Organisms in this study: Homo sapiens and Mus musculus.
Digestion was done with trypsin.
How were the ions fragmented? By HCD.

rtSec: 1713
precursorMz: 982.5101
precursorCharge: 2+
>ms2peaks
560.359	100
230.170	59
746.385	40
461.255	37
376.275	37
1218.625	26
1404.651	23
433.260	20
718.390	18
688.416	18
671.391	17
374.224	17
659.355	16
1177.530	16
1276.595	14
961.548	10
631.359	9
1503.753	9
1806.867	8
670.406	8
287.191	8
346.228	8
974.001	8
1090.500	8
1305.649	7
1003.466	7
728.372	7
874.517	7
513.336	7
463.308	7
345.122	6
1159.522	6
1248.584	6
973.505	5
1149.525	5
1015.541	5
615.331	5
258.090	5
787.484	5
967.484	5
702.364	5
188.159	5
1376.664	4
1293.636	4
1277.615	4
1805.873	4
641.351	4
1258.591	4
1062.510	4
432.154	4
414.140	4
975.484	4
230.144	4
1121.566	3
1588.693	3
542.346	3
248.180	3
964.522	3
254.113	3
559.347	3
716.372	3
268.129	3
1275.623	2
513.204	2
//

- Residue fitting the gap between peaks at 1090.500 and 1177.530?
  The spacing comes out at 87.030. That corresponds to serine (S), residue mass 87.032.

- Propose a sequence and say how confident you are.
    (+229.16)-GSSPTSPC(+57.02)SSVQPSK(+229.16) - confident, 99%

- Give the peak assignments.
  cleaved tag at 230.170, int. PC(+57.02) at 258.090, b1 at 287.191, int. SPC(+57.02) at 345.122, a2 at 346.228, b2 at 374.224, y1 at 376.275, int. SPC(+57.02)S at 432.154, a3 at 433.260, b3 at 461.255, y2 at 463.308, y3-18 at 542.346, y3 at 560.359, a5 at 631.359, b5-18 at 641.351, b5 at 659.355, y4-18 at 670.406, y4-17 at 671.391, y4 at 688.416, a6 at 718.390, b6-18 at 728.372, b6 at 746.385, y5 at 787.484, y6 at 874.517, y7 at 961.548, prec-18(2+) at 973.505, prec-17(2+) at 974.001, b8 at 1003.466, a9 at 1062.510, b9 at 1090.500, y8 at 1121.566, b10-18 at 1159.522, b10 at 1177.530, y9 at 1218.625, b11-18 at 1258.591, b11 at 1276.595, y10 at 1305.649, a12 at 1376.664, b12 at 1404.651, y12 at 1503.753

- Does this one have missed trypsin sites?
  None were missed.